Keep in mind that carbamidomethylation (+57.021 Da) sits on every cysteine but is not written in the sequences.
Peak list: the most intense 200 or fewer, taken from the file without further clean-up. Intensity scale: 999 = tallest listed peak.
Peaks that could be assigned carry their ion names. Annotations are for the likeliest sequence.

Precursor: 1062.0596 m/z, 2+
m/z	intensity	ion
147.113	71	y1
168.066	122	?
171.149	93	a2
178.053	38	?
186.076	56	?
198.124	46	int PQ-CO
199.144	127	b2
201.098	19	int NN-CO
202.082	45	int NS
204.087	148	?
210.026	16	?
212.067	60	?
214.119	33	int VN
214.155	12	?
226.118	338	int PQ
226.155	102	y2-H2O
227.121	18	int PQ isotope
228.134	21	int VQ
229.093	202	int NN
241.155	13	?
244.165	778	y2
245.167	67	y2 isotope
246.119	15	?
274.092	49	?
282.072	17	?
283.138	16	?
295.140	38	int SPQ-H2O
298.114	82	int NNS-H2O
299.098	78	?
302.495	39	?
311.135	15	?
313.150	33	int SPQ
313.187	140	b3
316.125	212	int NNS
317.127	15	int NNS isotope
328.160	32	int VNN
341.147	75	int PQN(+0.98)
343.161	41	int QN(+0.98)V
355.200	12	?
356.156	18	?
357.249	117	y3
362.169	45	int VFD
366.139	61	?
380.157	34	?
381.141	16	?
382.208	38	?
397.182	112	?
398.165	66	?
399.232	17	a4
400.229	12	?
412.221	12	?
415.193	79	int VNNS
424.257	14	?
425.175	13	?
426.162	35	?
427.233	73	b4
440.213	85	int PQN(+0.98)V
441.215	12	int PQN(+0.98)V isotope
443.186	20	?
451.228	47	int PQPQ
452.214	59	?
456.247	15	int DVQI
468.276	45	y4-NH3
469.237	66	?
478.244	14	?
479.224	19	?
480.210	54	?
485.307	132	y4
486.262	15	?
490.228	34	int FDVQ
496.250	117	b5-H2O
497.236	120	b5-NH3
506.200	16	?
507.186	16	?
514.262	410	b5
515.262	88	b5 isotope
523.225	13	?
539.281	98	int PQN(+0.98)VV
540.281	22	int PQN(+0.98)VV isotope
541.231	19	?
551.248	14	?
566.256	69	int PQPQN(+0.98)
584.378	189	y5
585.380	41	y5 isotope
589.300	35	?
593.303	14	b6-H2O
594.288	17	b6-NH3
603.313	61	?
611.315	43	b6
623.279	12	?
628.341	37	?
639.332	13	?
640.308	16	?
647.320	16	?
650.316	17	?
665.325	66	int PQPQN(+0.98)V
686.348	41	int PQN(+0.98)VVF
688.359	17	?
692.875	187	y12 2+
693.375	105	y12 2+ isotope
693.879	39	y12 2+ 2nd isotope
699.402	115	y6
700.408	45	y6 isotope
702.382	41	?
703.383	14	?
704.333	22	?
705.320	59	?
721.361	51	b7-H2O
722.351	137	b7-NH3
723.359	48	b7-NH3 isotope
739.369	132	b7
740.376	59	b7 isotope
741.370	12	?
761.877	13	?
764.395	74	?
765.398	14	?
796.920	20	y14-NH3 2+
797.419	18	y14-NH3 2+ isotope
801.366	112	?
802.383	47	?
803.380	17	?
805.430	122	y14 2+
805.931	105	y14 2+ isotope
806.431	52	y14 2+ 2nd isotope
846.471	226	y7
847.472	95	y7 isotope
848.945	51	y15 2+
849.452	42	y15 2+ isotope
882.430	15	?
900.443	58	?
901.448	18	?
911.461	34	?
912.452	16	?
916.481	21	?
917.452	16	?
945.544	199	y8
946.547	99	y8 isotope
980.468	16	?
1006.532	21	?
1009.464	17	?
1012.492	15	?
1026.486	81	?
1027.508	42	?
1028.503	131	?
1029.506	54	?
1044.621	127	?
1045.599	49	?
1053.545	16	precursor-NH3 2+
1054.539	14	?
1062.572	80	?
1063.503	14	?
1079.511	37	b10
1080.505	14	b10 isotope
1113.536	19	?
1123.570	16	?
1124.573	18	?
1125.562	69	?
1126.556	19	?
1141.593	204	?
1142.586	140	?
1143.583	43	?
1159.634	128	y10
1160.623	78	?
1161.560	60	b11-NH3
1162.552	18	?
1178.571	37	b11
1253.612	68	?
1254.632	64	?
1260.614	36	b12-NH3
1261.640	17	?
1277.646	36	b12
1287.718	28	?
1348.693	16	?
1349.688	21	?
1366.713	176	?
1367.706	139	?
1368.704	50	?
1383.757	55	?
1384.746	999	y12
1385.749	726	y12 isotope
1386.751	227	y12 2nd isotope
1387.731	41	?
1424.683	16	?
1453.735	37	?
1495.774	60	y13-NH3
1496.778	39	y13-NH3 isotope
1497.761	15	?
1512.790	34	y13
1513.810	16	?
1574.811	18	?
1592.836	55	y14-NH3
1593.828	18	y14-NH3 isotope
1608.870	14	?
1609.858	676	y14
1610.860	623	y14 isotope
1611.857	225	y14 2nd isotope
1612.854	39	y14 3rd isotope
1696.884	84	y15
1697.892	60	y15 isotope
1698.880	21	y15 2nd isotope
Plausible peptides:
  VVNNSPQPQN(+0.98)VVFDVQIPK (prob. 0.95)
Monoisotopic mass: 2122.1059 Da | Mass error: -0.6 ppm | Explained intensity: 71% | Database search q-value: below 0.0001 | From protein: Inter-alpha-trypsin inhibitor heavy chain H2 (ITIH2, P19823) | Protein positions: 94-112 | Neutral mass: 2122.105 Da

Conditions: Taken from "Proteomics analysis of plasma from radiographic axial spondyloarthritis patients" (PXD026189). Sample from Homo sapiens. Recorded for this sample: material: depleted plasma; treatment: adalimumab; clinical group: axial spondyloarthritis, responder. Proteins were proteolysed with trypsin. The instrument was Q Exactive HF.